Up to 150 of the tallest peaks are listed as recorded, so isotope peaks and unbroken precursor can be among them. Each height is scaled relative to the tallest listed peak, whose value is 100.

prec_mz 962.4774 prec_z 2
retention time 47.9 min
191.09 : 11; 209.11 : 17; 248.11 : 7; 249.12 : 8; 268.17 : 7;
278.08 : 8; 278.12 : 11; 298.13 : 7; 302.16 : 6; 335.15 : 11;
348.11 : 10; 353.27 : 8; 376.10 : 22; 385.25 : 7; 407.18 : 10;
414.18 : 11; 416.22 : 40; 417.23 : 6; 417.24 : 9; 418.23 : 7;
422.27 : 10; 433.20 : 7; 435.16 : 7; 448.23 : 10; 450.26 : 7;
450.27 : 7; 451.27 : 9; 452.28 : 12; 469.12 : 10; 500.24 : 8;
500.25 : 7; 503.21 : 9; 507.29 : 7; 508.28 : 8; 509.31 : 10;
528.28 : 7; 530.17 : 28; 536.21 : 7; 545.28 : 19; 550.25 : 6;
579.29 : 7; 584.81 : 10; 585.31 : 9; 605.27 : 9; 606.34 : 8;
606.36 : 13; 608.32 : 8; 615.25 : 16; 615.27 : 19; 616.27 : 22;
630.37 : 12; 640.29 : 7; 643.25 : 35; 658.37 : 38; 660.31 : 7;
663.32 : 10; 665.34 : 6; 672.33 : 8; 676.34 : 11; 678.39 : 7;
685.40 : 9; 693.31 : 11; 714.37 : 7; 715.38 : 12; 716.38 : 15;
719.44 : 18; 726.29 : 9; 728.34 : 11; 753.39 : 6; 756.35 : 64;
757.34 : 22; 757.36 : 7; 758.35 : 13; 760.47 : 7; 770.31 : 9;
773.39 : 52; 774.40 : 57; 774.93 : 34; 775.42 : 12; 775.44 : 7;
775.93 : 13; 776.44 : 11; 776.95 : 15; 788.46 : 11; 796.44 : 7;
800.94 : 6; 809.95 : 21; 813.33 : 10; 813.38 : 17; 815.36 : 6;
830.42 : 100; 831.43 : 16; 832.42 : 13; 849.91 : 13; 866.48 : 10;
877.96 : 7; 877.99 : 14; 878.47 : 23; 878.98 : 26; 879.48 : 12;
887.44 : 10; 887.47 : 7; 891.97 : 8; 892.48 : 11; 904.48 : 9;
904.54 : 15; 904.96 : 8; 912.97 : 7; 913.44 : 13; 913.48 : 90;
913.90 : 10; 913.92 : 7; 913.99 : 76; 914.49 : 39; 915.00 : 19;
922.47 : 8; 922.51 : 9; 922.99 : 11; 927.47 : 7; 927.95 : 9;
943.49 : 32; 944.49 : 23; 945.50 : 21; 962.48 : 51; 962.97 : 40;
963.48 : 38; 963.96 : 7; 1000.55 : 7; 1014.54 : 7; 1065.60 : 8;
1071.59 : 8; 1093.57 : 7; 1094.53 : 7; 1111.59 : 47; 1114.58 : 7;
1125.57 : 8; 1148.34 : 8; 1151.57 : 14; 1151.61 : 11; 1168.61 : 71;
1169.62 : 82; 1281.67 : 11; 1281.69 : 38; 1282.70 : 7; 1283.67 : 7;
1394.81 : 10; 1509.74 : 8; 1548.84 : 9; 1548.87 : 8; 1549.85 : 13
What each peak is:
416.22	y4
579.29	y5 +Y
676.34	y6 +P
773.39	y7 +P
830.42	y8 +G
943.49	y9 +L
1014.54	y10 +A
1111.59	y11 +P
1168.61	y12 +G
584.81	y12++
1281.69	y13 +L
1394.81	y14 +L
1548.87	y16 +PG
774.93	y16++
209.11	b2 +AH
376.10	b3 +S(ph)
530.17	b5 +PG
643.25	b6 +L
756.35	b7 +L
813.38	b8 +G
1094.53	b11 +PAL
1151.57	b12 +G
1093.57	y11-H2O
849.91	y17-NH3++
877.96	y18-H3PO4++
191.09	b2-H2O
545.28	b6-H3PO4
658.37	b7-H3PO4
715.38	b8-H3PO4
348.11	a3
913.48	parent-H3PO4++
962.48	parent++
268.17	internal-PGL
435.16	internal-S(ph)PGL
417.23	y4 iso1
585.31	y12++ iso1
757.36	b7 iso1
944.49	y9 iso1
1282.70	y13 iso1
Top candidate: AHS(ph)PGLLGPALGPPYPSGR 99%
Modified residues: phosphorylation on S3 | Elemental formula: C84H131N24O26P | Calculated mass: 1922.9404 Da | Precursor error: -0.1 ppm | Taxon: Homo sapiens | Observed mass: 1922.940 Da | Order taken from the database: A1-H2, P4-G5, P16-R19

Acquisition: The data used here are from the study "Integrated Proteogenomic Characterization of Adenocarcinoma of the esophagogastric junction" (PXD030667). The sample was sourced from Homo sapiens. Digested with trypsin. Measured on autoflex.